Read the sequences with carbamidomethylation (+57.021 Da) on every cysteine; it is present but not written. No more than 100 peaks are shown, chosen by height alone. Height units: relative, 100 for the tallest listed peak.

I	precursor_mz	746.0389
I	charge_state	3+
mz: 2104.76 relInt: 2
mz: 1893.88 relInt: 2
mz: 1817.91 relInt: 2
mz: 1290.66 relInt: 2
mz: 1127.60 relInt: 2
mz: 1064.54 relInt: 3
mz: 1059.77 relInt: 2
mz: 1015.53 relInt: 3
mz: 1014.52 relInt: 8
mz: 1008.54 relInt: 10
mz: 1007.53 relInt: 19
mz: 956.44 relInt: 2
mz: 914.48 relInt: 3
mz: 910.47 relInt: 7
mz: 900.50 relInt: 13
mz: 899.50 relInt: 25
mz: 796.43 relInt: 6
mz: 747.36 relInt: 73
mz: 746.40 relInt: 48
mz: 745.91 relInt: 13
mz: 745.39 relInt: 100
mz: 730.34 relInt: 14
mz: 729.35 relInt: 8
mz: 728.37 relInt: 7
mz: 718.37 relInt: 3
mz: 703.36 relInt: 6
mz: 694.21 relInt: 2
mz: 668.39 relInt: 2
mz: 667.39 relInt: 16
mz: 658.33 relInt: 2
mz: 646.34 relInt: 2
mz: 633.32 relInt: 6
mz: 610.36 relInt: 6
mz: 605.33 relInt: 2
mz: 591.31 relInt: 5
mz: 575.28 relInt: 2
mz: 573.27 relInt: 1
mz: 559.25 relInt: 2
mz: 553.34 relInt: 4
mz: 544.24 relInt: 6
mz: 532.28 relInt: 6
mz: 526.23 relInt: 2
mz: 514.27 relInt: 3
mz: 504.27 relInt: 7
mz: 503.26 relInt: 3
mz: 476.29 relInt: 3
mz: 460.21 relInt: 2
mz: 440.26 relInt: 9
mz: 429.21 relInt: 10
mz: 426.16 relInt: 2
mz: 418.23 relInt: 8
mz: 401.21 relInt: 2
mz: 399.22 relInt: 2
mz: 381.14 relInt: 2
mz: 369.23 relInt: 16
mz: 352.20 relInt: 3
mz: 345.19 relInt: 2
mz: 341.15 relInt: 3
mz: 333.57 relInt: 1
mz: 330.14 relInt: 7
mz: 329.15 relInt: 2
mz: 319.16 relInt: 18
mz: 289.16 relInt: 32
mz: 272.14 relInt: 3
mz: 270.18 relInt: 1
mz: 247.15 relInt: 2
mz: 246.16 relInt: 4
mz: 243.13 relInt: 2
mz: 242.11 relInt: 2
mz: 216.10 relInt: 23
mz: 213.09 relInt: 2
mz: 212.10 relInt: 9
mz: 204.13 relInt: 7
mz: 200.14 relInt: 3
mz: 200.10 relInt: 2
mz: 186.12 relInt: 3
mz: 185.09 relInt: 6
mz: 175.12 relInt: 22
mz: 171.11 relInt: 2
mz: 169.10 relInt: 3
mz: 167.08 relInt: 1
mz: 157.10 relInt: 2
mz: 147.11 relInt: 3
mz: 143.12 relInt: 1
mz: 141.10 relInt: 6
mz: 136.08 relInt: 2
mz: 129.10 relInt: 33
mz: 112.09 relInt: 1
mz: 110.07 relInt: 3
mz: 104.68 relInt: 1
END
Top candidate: AKEGQAQGEGATTPNEGGLAPPR
Confidence: 0.99
Molecular formula: C92H150N30O35
Calculated monoisotopic mass: 2235.0880 Da
Precursor mass error: +3.1 ppm
Share of listed intensity explained: 20%
Cleavages seen: 13 of 22
Species: Neurospora crassa
Peak identities: 112.09 -> immonium R-NH3 | 175.12 -> y1 | 185.09 -> b4-NH3++ | 200.14 -> b2 | 341.15 -> PNE internal | 352.20 -> y3-NH3 | 369.23 -> y3 | 440.26 -> y4 | 504.27 -> y10++ | 514.27 -> b5 | 553.34 -> y5 | 605.33 -> y12++ | 610.36 -> y6 | 667.39 -> y7 | 668.39 -> y7 M+1 | 796.43 -> y8 | 910.47 -> y9 | 956.44 -> b10 | 1007.53 -> y10 | 1008.54 -> y10 M+1

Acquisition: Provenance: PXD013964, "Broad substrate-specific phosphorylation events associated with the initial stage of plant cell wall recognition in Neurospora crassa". organism=Neurospora crassa. Sample details: strain: FGSC 2489; genotype: wild type; medium: Vogel's salts, pre-grown on 2% sucrose; treatment: D-galacturonic acid + L-rhamnose; dose: 1 mM each; time: 2 minute. Protease used: trypsin. Which instrument? Q Exactive.